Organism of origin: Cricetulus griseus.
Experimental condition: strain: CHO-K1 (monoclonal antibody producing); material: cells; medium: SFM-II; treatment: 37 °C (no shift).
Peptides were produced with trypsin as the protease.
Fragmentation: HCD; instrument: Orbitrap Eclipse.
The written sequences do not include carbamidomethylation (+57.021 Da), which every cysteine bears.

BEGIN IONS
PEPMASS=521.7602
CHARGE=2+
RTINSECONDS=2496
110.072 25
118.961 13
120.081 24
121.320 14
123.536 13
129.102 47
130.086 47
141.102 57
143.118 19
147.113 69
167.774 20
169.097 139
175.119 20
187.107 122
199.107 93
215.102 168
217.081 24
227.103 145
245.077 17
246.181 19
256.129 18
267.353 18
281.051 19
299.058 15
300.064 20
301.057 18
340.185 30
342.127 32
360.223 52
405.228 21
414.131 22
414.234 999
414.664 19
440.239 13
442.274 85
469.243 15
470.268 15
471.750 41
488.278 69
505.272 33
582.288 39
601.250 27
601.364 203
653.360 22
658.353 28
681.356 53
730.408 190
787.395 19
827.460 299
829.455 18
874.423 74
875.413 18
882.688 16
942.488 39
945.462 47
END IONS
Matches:
1. PASETDPLGR [90%]
Mods: none
Monoisotopic mass: 1041.5091 Da
Precursor mass error: -3.1 ppm
Measured neutral mass: 1041.506 Da
Fragment ions:
- y1, 175.119
- y4, 442.274
- y6, 658.353
- y7, 787.395
- y8, 874.423
- y9, 945.462
- b2, 169.097
- b3, 256.129
- b6, 601.250
- a2, 141.102